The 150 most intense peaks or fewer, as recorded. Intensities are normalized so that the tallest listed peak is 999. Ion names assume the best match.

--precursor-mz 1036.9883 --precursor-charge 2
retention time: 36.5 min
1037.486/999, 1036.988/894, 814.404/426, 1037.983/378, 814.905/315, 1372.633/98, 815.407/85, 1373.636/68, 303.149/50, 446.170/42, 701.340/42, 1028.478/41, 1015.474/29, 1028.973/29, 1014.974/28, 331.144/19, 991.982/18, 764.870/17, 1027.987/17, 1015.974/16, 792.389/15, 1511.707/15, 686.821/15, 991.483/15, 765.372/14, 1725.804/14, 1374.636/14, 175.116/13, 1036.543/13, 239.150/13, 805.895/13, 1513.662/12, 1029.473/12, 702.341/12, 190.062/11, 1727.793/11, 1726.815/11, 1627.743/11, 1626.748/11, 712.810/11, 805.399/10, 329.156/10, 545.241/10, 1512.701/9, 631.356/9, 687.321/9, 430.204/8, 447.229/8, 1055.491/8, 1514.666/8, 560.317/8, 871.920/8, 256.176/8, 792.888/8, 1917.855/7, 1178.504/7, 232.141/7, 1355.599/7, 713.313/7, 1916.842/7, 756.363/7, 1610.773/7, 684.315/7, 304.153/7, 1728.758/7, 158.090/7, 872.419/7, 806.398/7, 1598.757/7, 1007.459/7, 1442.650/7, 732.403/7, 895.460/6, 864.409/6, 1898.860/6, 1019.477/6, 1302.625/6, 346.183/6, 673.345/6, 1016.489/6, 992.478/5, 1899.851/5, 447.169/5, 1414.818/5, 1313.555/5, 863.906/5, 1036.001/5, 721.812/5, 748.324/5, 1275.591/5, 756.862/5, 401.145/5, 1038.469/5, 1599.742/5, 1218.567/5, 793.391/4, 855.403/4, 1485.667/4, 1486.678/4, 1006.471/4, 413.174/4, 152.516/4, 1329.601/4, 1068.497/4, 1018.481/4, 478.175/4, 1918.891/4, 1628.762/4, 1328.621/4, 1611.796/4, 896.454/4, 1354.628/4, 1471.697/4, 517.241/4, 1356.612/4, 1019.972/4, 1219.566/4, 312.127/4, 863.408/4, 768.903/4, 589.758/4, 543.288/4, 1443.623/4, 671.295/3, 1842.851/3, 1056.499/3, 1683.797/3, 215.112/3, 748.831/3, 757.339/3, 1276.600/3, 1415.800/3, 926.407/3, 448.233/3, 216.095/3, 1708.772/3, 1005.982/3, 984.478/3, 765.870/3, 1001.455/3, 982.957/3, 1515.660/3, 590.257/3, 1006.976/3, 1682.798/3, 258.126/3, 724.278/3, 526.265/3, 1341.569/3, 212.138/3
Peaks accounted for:
175.116  y1
232.141  y2
346.183  y3
447.229  y4
560.317  y5
631.356  y6
732.403  y7
895.460  y8
1055.491  y9
1218.567  y10
1275.591  y11
1372.633  y12
686.821  y12 2+
764.870  y13 2+
814.404  y14 2+
871.920  y15 2+
331.144  b2
446.170  b3
545.241  b4
701.340  b5
855.403  b7
1018.481  b8
1178.504  b9
589.758  b9 2+
1341.569  b10
671.295  b10 2+
721.812  b11 2+
1513.662  b12
757.339  b12 2+
1626.748  b13
1727.793  b14
864.409  b14 2+
1898.860  b16
158.090  y1-NH3
215.112  y2-NH3
329.156  y3-NH3
430.204  y4-NH3
543.288  y5-NH3
1354.628  y12-H2O
1355.599  y12-NH3
1511.707  y13-NH3
756.363  y13-NH3 2+
1610.773  y14-NH3
805.399  y14-H2O 2+
805.895  y14-NH3 2+
1725.804  y15-NH3
863.408  y15-NH3 2+
684.315  b5-NH3
1001.455  b8-NH3
712.810  b11-H2O 2+
748.324  b12-H2O 2+
190.062  a1
303.149  a2
517.241  a4
673.345  a5
1485.667  a12
1598.757  a13
1027.987  p-H2O 2+
1028.478  p-NH3 2+
1036.988  p 2+
256.176  internal VR
478.175  internal PGYC(cam)
304.153  a2 iso1
447.169  b3 iso1
448.233  y4 iso1
590.257  b9 2+ iso1
687.321  y12 2+ iso1
702.341  b5 iso1
713.313  b11-H2O 2+ iso1
748.831  b12-H2O 2+ iso1
756.862  y13-NH3 2+ iso1
765.372  y13 2+ iso1
765.870  y13 2+ iso2
806.398  y14-NH3 2+ iso1
814.905  y14 2+ iso1
815.407  y14 2+ iso2
863.906  y15-NH3 2+ iso1
872.419  y15 2+ iso1
1028.973  p-NH3 2+ iso1
1029.473  p-NH3 2+ iso2
1037.486  p 2+ iso1
1037.983  p 2+ iso2
1056.499  y9 iso1
1219.566  y10 iso1
1276.600  y11 iso1
1356.612  y12-NH3 iso1
1373.636  y12 iso1
1374.636  y12 iso2
1486.678  a12 iso1
1512.701  y13-NH3 iso1
1514.666  b12 iso1
1515.660  b12 iso2
1627.743  b13 iso1
1726.815  y15-NH3 iso1
1899.851  b16 iso1
Candidate sequences:
* (cam)-C(cam)IDVRPGYC(cam)YTALTNGR, 75%
Observed mass: 2071.962 Da

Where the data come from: Material from Sus scrofa domesticus was analysed. Recorded for this sample: material: decellularized heart extracellular matrix hydrogel. Protease used: trypsin. Measured on Q Exactive HF (HCD).